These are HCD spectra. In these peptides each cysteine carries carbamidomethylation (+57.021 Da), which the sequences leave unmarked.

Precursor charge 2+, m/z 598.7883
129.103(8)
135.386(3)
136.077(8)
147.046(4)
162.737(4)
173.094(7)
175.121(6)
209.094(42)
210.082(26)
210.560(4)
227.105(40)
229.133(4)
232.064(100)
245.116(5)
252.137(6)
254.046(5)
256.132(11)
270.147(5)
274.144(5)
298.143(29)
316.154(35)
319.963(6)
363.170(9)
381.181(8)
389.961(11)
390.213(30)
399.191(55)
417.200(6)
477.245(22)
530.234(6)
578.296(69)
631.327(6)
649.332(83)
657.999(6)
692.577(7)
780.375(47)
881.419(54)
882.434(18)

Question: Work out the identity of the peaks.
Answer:
| m/z | ion |
|---|---|
| 649.332 | y7 |
| 578.296 | y6 |
| 399.191 | b4-H2O |
| 881.419 | y9 |
| 780.375 | y8 |
| 227.105 | b2-H2O |
| 316.154 | b3 |
| 390.213 | y4 |
| 298.143 | b3-H2O |
| 477.245 | y5 |
| 256.132 | TAT-H2O internal |
| 173.094 | TA internal |
| 175.121 | y1 |
| 530.234 | b5-H2O |
| 417.200 | b4 |
| 631.327 | y7-H2O |
| 274.144 | TAT internal |
| 245.116 | b2 |
| 229.133 | y2-NH3 |

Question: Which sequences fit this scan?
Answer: [+42.0106]-TTATMATSGSAR (0.99)